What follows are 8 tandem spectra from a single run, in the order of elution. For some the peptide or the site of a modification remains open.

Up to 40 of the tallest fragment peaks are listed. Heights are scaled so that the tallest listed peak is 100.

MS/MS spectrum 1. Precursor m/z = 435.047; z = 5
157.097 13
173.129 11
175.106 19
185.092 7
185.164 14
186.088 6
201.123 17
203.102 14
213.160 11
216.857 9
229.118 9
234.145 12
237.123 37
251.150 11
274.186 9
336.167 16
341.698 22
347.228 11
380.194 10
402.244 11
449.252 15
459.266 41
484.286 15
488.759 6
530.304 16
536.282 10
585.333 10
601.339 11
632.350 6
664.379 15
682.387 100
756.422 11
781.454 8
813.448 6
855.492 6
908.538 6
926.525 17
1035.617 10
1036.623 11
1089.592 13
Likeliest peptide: VTTYGLKDKGVDLVPTHLSK
Certainty: very likely
Source protein: BMP family protein (lpp, Q4U3W7) | Order not fixed by the main ion series: V1-T2, T3-L13, S19-K20
Matched peaks: 234.145: y2, 347.228: y3, 484.286: y4, 585.333: y5, 682.387: y6, 341.698: y6²⁺, 781.454: y7, 201.123: b2, 664.379: y6-H2O, 926.525: y17-H2O²⁺, 173.129: a2, 336.167: int(PTH), 449.252: int(PTHL), 536.282: int(PTHLS)
Likely co-fragmented peptide: VLLKPAVEGAGVAAGGAVR, charge 4, m/z 434.51; its peaks: 213.160: b2, 274.186: y2, 402.244: y4, 459.266: y5, 530.304: y6, 601.339: y7, 1035.617: b11

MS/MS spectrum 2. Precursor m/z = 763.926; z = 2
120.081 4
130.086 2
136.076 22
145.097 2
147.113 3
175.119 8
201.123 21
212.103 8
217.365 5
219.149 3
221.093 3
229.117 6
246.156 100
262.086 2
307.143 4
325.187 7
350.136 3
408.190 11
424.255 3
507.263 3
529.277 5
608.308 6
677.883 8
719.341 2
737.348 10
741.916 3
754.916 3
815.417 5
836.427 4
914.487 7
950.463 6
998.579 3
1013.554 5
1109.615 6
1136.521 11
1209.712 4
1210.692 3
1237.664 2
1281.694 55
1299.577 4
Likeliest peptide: ATPNLVVFRPADAR
Certainty: very likely
Source protein: Transketolase (tkt, A0AAX1K0X2) | Order not fixed by the main ion series: A1-T2, P3-R9, P10-D12
Matched peaks: 175.119: y1, 246.156: y2, 529.277: y5, 677.883: y12²⁺, 998.579: b9, 1281.694: b12, 815.417: y7-NH3, 914.487: y8-NH3, 1013.554: y9-NH3, 145.097: a2, 754.916: precursor-H2O²⁺, 212.103: int(PN), 325.187: int(PNL), 424.255: int(PNLV), 120.081: imm F

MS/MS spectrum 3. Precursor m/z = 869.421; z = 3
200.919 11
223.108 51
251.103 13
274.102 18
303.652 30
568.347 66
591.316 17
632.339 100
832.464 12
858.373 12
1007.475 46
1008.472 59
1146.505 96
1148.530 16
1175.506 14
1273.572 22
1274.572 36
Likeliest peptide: not identified

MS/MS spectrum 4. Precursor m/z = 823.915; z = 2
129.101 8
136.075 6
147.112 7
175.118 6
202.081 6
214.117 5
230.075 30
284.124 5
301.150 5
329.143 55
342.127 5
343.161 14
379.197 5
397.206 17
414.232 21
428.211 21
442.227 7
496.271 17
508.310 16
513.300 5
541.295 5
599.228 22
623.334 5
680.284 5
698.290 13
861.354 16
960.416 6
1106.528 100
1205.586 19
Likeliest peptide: no confident match

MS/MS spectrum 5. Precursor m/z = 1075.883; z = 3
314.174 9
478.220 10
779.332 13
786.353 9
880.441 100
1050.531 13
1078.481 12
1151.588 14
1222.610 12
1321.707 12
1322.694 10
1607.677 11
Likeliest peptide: LAEASAQDLITWSDGKAFVATGIPADTVSYK
Certainty: toss-up
Matched peaks: 880.441: y8, 1050.531: y10, 1151.588: y11, 1222.610: y12, 1321.707: y13, 314.174: b3, 786.353: b8

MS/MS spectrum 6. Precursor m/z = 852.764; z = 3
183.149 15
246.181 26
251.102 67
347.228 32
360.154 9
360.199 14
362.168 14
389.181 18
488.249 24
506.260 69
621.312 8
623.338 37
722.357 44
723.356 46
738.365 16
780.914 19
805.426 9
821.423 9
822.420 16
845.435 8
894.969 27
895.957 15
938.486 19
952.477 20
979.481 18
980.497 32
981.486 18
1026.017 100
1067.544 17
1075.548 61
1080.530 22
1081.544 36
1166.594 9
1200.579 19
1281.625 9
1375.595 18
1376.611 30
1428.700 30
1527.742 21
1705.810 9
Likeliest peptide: DYKVFDVEPIRDEVLDFETVK
Certainty: near certain
Source protein: Formate acetyltransferase (pfl, Q59934) | Order not fixed by the main ion series: D1-K3, P9-L15, F17-E18, V20-K21
Matched peaks: 246.181: y2, 347.228: y3, 623.338: y5, 738.365: y6, 780.914: y13²⁺, 845.435: y14²⁺, 894.969: y15²⁺, 952.477: y16²⁺, 1026.017: y17²⁺, 1075.548: y18²⁺, 506.260: b4, 389.181: b3-H2O, 488.249: b4-H2O, 251.102: a2, 362.168: int(VFD)

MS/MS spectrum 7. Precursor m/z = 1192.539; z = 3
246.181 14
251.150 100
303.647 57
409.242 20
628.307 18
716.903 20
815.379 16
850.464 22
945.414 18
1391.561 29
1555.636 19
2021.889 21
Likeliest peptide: HLTEFWMMDAEYPFMSHEQSLDLQEAYVK
Certainty: very likely
Source protein: Asparagine--tRNA ligase (asnS, Q8DTM2) | Order not fixed by the main ion series: H1-L2, T3-F5, W6-E11, Y12-D22, L23-A26, V28-K29
Matched peaks: 246.181: y2, 409.242: y3, 850.464: y7, 251.150: b2, 628.307: b5, 1391.561: b11

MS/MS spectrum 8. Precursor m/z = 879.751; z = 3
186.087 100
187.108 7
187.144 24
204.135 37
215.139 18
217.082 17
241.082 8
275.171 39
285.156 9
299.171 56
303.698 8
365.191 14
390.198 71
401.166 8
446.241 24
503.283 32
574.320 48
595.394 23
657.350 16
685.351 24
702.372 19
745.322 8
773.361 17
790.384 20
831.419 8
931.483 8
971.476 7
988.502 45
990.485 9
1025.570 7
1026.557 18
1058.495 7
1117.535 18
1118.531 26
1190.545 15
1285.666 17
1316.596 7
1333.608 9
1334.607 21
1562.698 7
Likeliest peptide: unassigned
Part of the spectrum fits: ANLFTGWADVDLSEEGTQQAIDAGK, charge 3, m/z 879.42; its peaks: 186.087: b2, 204.135: y2, 275.171: y3, 299.171: b3, 390.198: y4, 446.241: b4, 503.283: y5, 574.320: y6, 790.384: b7, 931.483: y9, 988.502: y10, 1190.545: b11

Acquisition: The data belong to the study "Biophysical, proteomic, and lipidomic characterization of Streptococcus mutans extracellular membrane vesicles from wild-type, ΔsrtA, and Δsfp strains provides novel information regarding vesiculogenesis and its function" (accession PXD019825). The sample under study is from Streptococcus mutans serotype C. Streptococcus mutans wild type and deletion mutants of sortase A and the 4'-phosphopantetheinyl transferase Sfp were compared. These runs are the proteomes of cytoplasmic membrane preparations from each strain. The design tests how the gene deletions change the membrane proteome. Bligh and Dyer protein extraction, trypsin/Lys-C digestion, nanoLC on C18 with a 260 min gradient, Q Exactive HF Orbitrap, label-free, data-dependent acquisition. Experimental condition: material: cytoplasmic membrane; medium: Terleckyj defined medium; genotype: srtA deletion. The sample was digested using trypsin. Run on Q Exactive HF.